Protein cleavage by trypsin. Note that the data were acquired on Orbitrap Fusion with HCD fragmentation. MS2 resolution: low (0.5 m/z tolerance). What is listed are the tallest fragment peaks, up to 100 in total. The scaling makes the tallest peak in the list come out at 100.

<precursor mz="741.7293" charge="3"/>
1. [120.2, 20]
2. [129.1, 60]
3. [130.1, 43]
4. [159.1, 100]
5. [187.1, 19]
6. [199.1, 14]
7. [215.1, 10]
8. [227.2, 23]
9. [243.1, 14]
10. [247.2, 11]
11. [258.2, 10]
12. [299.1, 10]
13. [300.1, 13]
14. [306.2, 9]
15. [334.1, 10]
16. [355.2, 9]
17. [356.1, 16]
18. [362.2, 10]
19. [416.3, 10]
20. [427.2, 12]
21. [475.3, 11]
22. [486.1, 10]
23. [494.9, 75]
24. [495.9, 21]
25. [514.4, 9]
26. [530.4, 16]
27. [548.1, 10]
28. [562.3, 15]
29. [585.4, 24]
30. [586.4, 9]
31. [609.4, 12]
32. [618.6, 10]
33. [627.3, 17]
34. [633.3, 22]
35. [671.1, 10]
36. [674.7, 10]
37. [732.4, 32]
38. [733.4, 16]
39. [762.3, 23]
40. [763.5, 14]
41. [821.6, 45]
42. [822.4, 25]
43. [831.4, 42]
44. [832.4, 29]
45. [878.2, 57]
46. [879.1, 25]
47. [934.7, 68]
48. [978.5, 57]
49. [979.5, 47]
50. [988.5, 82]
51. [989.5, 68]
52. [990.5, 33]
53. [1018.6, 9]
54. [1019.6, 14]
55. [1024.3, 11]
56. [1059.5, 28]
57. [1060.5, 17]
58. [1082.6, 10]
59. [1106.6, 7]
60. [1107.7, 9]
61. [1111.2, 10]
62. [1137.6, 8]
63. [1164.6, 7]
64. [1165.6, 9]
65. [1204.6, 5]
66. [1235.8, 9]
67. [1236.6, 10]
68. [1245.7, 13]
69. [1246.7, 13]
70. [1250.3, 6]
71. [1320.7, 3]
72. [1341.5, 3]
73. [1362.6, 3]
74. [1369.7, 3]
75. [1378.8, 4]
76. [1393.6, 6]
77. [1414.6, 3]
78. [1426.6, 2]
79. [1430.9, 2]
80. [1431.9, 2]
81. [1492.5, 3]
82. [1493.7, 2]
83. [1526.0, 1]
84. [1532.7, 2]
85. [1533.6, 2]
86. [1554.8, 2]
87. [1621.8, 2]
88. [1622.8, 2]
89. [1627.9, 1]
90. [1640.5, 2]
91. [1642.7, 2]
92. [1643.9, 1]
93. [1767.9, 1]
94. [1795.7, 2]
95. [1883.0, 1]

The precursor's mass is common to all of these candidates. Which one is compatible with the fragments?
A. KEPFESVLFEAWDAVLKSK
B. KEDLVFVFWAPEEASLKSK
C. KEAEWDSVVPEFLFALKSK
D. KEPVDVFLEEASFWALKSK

B fits best.

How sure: 0.99
Matched peaks: imm(W) (159.1), b_3(2+) (187.1), b_2 (258.2), b_3-18 (355.2), b_3-17 (356.1), y_3 (362.2), b_7(2+) (416.3), y_4 (475.3), y_9(2+) (494.9), y_10(2+) (530.4), y_5 (562.3), b_10-18(2+) (609.4), b_10(2+) (618.6), y_6 (633.3), b_6 (732.4), b_6 M+1 (733.4), y_7 (762.3), y_7 M+1 (763.5), b_7 or b_14(2+) (831.4), b_8 (978.5), y_9 (988.5), y_10 (1059.5), y_10 M+1 (1060.5), b_9 (1164.6), y_11 (1245.7), y_14-17 (1621.8), y_14-17 M+1 (1622.8)